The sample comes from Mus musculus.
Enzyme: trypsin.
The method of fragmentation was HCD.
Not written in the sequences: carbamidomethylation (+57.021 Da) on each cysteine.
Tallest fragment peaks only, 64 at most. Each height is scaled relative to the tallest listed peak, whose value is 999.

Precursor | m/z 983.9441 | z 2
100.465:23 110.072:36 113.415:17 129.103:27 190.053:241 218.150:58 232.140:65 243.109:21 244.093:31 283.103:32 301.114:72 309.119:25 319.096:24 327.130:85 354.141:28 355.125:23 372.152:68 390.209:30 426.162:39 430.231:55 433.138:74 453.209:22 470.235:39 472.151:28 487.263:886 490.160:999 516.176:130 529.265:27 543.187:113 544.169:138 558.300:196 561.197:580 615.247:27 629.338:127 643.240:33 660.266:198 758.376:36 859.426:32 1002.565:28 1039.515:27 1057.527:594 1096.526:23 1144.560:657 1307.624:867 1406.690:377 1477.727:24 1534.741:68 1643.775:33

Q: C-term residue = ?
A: That is arginine (R).

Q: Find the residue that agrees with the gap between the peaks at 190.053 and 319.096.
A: The spacing of 129.043 matches glutamate (E), whose residue mass is 129.043.

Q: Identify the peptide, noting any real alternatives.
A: [Acetyl]-M[Oxidation]ENGAVYSPTTEAAPGTGR [99%]

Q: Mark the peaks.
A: 232.140 is y2, 390.209 is y4, 487.263 is y5, 558.300 is y6, 629.338 is y7, 758.376 is y8, 859.426 is y9, 1057.527 is y11, 529.265 is y11++, 1144.560 is y12, 1307.624 is y13, 1406.690 is y14, 1477.727 is y15, 1534.741 is y16, 190.053 is b1, 319.096 is b2, 433.138 is b3, 490.160 is b4, 561.197 is b5, 660.266 is b6, 470.235 is y5-NH3, 1039.515 is y11-H2O, 426.162 is b4-CH4SO, 472.151 is b4-H2O, 543.187 is b5-H2O, 544.169 is b5-NH3, 643.240 is b6-NH3, 243.109 is int NGA, 244.093 is int EN, 283.103 is int ENG-H2O, 301.114 is int ENG, 372.152 is int ENGA

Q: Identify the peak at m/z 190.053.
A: The peak at m/z 190.053 belongs to b1, i.e. the first residue (M), charge 1+.

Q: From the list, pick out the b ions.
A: b1, b2, b3, b4, b5 and b6.